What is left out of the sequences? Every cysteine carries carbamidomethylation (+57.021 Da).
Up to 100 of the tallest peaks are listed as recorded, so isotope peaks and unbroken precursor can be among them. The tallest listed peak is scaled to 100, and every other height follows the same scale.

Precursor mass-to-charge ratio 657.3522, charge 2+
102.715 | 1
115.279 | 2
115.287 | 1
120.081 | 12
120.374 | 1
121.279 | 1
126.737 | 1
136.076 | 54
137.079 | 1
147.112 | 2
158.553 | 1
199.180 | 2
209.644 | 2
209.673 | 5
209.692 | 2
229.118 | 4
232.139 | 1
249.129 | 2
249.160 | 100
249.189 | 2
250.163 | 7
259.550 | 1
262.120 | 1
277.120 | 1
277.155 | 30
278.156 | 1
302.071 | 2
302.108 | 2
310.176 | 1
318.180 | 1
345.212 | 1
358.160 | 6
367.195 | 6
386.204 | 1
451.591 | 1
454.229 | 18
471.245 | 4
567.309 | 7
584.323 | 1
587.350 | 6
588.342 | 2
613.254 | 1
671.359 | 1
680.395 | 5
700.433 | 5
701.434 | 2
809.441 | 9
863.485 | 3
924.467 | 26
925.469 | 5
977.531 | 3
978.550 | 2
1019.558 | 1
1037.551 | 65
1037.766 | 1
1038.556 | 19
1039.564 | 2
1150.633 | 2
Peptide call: YILDELISGYK
Estimated confidence: 99%
Calculated mass: 1312.6915 Da | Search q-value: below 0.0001 | Protein: Uncharacterized protein (BSQ49_02550, A0A3Q8C8S8) | Organism: Liquorilactobacillus hordei | Observed mass: 1312.690 Da | Order not shown by the fragments: none
Identified fragments: 147.112 (y(1)), 310.176 (y(2)), 367.195 (y(3)), 454.229 (y(4)), 567.309 (y(5)), 680.395 (y(6)), 809.441 (y(7)), 924.467 (y(8)), 1037.551 (y(9)), 1150.633 (y(10)), 277.155 (b(2)), 249.160 (a(2)), 229.118 (int(LD)), 358.160 (int(LDE)), 471.245 (int(ILDE)), 136.076 (imm(Y)), 137.079 (imm(Y) iso1), 250.163 (a(2) iso1), 278.156 (b(2) iso1), 925.469 (y(8) iso1), 1038.556 (y(9) iso1), 1039.564 (y(9) iso2)

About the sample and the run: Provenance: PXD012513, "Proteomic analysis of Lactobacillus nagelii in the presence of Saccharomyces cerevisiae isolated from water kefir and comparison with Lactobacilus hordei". Digestion enzyme: trypsin. Mass spectrometer Q Exactive HF, fragmentation HCD.